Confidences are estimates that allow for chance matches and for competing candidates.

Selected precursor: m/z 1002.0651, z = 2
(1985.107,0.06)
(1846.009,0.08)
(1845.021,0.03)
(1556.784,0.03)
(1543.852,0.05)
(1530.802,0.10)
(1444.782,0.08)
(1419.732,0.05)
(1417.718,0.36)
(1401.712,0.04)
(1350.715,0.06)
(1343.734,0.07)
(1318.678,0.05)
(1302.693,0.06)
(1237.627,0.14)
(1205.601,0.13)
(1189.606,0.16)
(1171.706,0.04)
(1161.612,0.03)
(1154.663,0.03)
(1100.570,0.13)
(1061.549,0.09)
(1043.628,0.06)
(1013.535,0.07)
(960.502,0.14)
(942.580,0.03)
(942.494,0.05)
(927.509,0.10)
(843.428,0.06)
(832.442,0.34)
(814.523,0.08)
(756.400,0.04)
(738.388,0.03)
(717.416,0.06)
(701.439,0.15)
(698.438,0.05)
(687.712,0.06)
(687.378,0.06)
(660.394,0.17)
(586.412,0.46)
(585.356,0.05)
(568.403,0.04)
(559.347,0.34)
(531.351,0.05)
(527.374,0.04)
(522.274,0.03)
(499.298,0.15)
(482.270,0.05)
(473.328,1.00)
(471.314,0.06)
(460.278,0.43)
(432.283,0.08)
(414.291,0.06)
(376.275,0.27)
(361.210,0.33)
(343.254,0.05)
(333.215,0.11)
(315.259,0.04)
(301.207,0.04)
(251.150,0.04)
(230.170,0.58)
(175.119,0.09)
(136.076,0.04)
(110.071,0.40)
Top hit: (tmt)-MVVTGDQTQIDLPK(tmt)
Confidence: 0.99
Formula: C82[13C]8H153N19[15N]2O27S | Calculated mass: 2002.1175 Da | Precursor error: -0.9 ppm | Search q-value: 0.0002 | Measured neutral mass: 2002.116 Da | Order taken from the database: none
Annotation:
- 230.170: whole tag
- 333.215: a1
- 361.210: b1
- 376.275: y1
- 432.283: a2
- 460.278: b2
- 473.328: y2
- 531.351: a3
- 559.347: b3
- 568.403: y3-H2O
- 586.412: y3
- 660.394: b4
- 701.439: y4
- 717.416: b5
- 814.523: y5
- 832.442: b6
- 942.494: b7-H2O
- 942.580: y6
- 960.502: b7
- 1043.628: y7
- 1061.549: b8
- 1154.663: y8-NH3
- 1161.612: a9
- 1189.606: b9
- 1302.693: b10
- 1343.734: y10
- 1417.718: b11
- 1444.782: y11
- 1530.802: b12
- 1543.852: y12

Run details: Sampled organism(s): Staphylococcus aureus. Cells or lysate treated with ticagrelor doses, heated across a temperature range; soluble protein collected, processed by modified SP3, trypsin-digested, TMT-labelled, analysed by shotgun LC-MS/MS on a Q Exactive Orbitrap. Sample conditions: tmt mix: ticagrelor doses and temperatures (2D thermal proteome profiling). Cleaved with trypsin. Source instrument: Q Exactive.